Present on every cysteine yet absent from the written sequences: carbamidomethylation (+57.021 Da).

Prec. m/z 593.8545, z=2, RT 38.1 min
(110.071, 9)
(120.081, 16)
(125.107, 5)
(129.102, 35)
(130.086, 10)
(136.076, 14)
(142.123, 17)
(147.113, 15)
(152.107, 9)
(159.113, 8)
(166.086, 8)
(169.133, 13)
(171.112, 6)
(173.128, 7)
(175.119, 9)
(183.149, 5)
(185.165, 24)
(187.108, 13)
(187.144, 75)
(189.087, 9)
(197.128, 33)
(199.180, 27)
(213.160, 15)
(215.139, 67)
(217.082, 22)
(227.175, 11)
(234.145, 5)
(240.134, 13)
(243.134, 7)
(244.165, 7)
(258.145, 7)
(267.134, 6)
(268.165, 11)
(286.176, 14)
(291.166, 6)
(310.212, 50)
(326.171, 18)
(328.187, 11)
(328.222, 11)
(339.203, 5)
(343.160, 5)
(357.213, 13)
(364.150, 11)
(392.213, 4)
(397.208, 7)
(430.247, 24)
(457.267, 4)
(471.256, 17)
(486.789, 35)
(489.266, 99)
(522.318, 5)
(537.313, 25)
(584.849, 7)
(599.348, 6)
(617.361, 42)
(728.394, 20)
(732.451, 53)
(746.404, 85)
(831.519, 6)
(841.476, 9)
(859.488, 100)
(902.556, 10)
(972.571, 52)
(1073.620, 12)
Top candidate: LTIIEKPTGSK
Chance of being right: 99%
PTMs: none | Elemental formula: C53H95N13O17 | Calculated mass: 1185.6969 Da | Precursor error: -2.1 ppm | Share of listed intensity explained: 70% | Bond coverage: 10 of 10 | Cleavage: one end was not made by the enzyme
Fragment matches: y(1)-H2O 129.102; y(1)-NH3 130.086; y(1) 147.113; a(2) 187.144; b(2)-H2O 197.128; internal II-CO 199.180; b(2) 215.139; internal II 227.175; y(2) 234.145; internal EK-H2O 240.134; internal IE 243.134; internal EK 258.145; y(3) 291.166; b(3)-H2O 310.212; b(3) 328.222; internal PTGS 343.160; y(4) 392.213; y(8)++ 430.247; internal TIIE 457.267; y(5)-H2O 471.256; y(9)++ 486.789; y(5) 489.266; y(10)++ 537.313; parent-H2O++ 584.849; y(6)-H2O 599.348; y(6) 617.361; y(7)-H2O 728.394; y(7) 746.404; y(8)-H2O 841.476; y(8) 859.488; y(9) 972.571; y(10) 1073.620

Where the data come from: Proteins were digested with trypsin. Instrument = Q Exactive HF-X.